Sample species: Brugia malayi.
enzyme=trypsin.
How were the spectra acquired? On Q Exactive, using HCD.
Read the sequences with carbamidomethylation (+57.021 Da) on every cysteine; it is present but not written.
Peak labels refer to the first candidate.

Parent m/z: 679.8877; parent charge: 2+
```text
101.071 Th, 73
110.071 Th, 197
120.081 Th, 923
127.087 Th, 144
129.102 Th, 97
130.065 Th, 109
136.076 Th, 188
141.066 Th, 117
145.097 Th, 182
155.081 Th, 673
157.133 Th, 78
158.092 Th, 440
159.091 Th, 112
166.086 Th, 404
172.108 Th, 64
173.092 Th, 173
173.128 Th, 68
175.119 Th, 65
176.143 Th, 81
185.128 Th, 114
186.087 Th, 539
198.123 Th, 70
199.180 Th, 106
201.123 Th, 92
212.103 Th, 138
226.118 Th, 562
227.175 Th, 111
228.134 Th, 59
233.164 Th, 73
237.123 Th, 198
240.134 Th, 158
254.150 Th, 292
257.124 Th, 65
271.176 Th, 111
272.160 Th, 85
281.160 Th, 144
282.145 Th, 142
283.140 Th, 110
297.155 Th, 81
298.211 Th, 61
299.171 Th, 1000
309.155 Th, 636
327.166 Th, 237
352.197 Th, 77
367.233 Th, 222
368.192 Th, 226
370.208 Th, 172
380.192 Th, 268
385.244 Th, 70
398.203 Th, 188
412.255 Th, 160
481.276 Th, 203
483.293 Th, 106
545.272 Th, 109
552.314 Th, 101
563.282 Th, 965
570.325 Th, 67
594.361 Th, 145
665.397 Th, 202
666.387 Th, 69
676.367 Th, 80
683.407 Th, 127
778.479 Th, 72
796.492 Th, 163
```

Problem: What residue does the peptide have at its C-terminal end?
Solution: Phenylalanine, F.

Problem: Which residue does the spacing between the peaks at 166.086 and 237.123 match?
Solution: The gap is 71.037, which matches alanine (A), residue mass 71.037.

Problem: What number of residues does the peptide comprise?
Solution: Peptide length = 14 residues.

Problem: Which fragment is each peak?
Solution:
- 166.086: y1+
- 237.123: y2+
- 563.282: y6+
- 676.367: y7+
- 186.087: b2+
- 299.171: b3+
- 412.255: b4+
- 483.293: b5+
- 570.325: b6+
- 683.407: b7+
- 796.492: b8+
- 545.272: y6-H2O+
- 281.160: b3-H2O+
- 282.145: b3-NH3+
- 552.314: b6-H2O+
- 665.397: b7-H2O+
- 666.387: b7-NH3+
- 778.479: b8-H2O+
- 158.092: a2+
- 271.176: a3+
- 127.087: internal-PG-CO
- 145.097: internal-AT-CO
- 155.081: internal-PG
- 157.133: internal-AI-CO
- 173.092: internal-AT
- 173.128: internal-SL-CO
- 185.128: internal-AI
- 199.180: internal-IL-CO
- 201.123: internal-SL
- 226.118: internal-PGA
- 227.175: internal-IL
- 254.150: internal-LAS-H2O
- 272.160: internal-LAS
- 298.211: internal-AIL
- 327.166: internal-PGAT
- 385.244: internal-ILAS
- 398.203: internal-PGATA
- 120.081: immonium F

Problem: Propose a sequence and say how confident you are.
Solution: NAILASLIPGATAF 99%